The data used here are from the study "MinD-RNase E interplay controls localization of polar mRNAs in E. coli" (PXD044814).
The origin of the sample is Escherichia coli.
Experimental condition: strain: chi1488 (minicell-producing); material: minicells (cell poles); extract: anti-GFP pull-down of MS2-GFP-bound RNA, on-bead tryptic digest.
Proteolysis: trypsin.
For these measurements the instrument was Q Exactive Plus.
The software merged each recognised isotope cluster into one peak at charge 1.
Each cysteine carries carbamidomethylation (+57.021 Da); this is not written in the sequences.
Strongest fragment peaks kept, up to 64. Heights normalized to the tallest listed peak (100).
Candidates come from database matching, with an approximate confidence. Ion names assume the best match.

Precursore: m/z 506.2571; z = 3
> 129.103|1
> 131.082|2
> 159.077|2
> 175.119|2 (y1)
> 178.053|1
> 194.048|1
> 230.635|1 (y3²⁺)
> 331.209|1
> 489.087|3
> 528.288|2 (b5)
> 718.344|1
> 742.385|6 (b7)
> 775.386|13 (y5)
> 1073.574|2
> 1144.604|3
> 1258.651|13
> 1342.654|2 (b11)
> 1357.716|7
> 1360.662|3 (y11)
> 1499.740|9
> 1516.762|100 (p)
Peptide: RLGNSVDWERER, probability 90%
Chemical formula: C63H101N23O21
Calculated mass: 1515.7542 Da
Precursor error: -3.1 ppm
Bond coverage: 5 of 11
Protein match: Valine--tRNA ligase (valS, Q8XCB3)
Location: 131-142
Protein's organism: Escherichia coli
Residues whose order the peaks leave open: L2-S5, V6-D7, W8-E9, R10-E11